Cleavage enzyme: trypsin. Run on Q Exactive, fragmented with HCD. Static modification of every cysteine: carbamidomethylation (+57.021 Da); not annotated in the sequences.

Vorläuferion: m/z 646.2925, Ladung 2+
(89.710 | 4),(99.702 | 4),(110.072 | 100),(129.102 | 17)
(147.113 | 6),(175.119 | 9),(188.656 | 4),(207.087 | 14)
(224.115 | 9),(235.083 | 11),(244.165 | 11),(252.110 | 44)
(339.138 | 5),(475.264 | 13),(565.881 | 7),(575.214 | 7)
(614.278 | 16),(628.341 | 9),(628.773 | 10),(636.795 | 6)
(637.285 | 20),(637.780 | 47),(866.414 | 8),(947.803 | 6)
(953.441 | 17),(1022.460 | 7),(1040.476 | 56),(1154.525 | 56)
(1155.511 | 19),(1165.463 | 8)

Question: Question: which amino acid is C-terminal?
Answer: Arginine, R.

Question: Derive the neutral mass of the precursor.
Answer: Take the m/z, subtract 1.00728, multiply what remains by 2, and you get 1290.570 Da.

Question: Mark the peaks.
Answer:
- 110.072: imm(H)
- 175.119: y1
- 224.115: a2
- 235.083: b2-NH3
- 252.110: b2
- 339.138: b3
- 475.264: y4
- 637.285: parent-H2O^2
- 637.780: parent-NH3^2
- 866.414: y7
- 953.441: y8
- 1022.460: y9-H2O
- 1040.476: y9
- 1154.525: y10

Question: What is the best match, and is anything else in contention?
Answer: HNSSNNYTQAR, probability 99%

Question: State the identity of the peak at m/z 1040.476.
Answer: The annotation at m/z 1040.476 is y9, which stands for the last 9 residues (SSNNYTQAR), charge 1+.